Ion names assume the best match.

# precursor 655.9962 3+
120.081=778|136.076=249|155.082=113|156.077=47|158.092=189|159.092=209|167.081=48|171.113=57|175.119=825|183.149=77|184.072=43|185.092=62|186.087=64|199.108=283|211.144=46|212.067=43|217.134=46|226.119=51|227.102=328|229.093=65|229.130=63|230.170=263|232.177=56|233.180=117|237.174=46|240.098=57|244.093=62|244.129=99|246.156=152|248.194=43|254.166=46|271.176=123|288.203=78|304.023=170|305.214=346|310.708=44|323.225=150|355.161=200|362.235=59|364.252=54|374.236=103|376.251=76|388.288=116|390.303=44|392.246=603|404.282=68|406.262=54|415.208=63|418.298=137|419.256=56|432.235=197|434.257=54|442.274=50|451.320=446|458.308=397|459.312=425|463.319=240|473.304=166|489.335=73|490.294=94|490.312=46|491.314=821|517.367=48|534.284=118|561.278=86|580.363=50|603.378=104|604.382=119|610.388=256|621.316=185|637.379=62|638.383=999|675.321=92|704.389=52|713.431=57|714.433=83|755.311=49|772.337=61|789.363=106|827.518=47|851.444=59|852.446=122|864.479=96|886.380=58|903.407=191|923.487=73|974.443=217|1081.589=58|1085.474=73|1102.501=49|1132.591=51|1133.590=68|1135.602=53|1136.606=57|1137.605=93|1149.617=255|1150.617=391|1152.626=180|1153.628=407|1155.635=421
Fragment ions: 175.119 (y1), 246.156 (y2), 432.235 (y3), 561.278 (y4), 675.321 (y5), 789.363 (y6), 903.407 (y7), 974.443 (y8), 1102.501 (y9), 392.246 (b1), 491.314 (b2), 638.383 (b3), 864.479 (b5), 158.092 (y1-NH3), 229.130 (y2-NH3), 415.208 (y3-NH3), 772.337 (y6-NH3), 886.380 (y7-NH3), 1085.474 (y9-NH3), 473.304 (b2-H2O), 364.252 (a1), 463.319 (a2), 610.388 (a3), 186.087 (AN internal), 199.108 (PE-CO internal), 227.102 (PE internal), 229.093 (NN internal), 244.093 (NE internal), 355.161 (PEQ internal), 120.081 (immonium F), 159.092 (immonium W), 305.214 (cleaved tag)
Ranked matches:
1) (tmtpro)-SVFPEQANNNEWAR: 99%
Modifications: a TMTpro tag on the N-terminus
Monoisotopic mass: 1964.9665 Da
Precursor error: +0.1 ppm
Explained intensity: 51%
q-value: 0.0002
Protein match: 26S proteasome non-ATPase regulatory subunit 3 (Psmd3, A6HIT6)
Protein's organism: Rattus norvegicus
Measured neutral mass: 1964.967 Da
Order not shown by the fragments: P4-E5

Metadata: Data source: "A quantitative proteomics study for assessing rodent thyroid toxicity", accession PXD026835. The biological source of the sample is Rattus norvegicus. Proteolytic enzyme: trypsin. Fragmentation: HCD; instrument: Q Exactive HF.